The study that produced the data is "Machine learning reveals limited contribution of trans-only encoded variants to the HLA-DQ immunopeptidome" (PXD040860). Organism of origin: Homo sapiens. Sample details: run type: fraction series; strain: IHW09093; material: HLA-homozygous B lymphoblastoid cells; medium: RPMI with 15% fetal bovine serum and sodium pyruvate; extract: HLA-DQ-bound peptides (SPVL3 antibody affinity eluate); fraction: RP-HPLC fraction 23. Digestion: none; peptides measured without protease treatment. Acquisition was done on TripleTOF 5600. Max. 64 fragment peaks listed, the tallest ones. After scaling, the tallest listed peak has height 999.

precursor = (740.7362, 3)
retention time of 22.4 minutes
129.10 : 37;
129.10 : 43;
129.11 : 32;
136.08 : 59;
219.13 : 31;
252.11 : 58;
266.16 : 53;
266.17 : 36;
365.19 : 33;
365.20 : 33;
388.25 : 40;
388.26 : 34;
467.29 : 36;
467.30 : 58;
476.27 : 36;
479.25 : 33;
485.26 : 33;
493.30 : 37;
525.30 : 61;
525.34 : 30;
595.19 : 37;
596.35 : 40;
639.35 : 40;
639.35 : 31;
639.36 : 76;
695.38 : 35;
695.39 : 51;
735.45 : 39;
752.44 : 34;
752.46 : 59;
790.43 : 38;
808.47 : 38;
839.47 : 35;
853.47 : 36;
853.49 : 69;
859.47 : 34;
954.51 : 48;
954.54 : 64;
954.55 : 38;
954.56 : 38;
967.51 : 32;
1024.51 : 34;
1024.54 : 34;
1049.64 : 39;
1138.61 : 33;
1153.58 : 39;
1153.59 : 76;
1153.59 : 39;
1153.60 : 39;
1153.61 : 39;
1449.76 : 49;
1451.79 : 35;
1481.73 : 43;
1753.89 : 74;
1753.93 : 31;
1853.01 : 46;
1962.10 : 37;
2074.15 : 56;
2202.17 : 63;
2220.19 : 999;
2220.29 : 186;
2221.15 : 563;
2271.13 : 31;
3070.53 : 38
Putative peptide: (pyro)-QKKVEELEGEITTLNHKLQ
Confidence: 90%
Elemental formula: C97H162N26O33
Error: +3.2 ppm
Cleavages seen: 11 of 18
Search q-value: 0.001
Fragment ions: y3 at 388.26, y4 at 525.30, y5 at 639.35, y6 at 752.44, y7 at 853.49, y8 at 954.54, y15 at 1753.89, b4 at 467.30, b8 at 967.51, b9 at 1024.54, b10 at 1153.58, b18 at 2074.15, precursor at 2220.19